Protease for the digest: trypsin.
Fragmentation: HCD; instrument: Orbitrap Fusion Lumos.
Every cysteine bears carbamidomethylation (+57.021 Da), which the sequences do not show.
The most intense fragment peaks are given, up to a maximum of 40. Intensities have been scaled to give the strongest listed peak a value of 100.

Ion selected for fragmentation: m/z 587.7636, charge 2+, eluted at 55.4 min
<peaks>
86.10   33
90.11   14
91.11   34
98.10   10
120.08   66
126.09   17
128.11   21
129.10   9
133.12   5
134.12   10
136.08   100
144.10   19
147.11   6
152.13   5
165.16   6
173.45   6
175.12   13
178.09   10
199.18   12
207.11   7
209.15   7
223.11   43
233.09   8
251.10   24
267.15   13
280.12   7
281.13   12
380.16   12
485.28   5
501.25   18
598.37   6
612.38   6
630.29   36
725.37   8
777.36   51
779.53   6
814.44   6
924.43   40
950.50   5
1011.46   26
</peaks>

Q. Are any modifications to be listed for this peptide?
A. The answer is no.

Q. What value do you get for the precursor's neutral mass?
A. The neutral mass is 1173.513 Da, from (m/z − 1.00728) × 2.

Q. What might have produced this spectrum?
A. YSFFEYYR
Probability: 0.99

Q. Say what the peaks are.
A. 120.08 [imm(F)] | 136.08 [imm(Y)] | 175.12 [y1] | 223.11 [a2] | 233.09 [b2-H2O] | 251.10 [b2] | 380.16 [b3-H2O] | 501.25 [y3] | 630.29 [y4] | 777.36 [y5] | 924.43 [y6] | 1011.46 [y7]

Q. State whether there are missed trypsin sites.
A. Zero missed sites.

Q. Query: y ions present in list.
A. y1, y3, y4, y5, y6 and y7.

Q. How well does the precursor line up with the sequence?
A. -0.4 ppm, based on a calculated m/z of 587.7638.

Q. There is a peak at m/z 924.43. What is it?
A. The signal at m/z 924.43 is annotated y6: the last 6 residues (FFEYYR), charge 1+.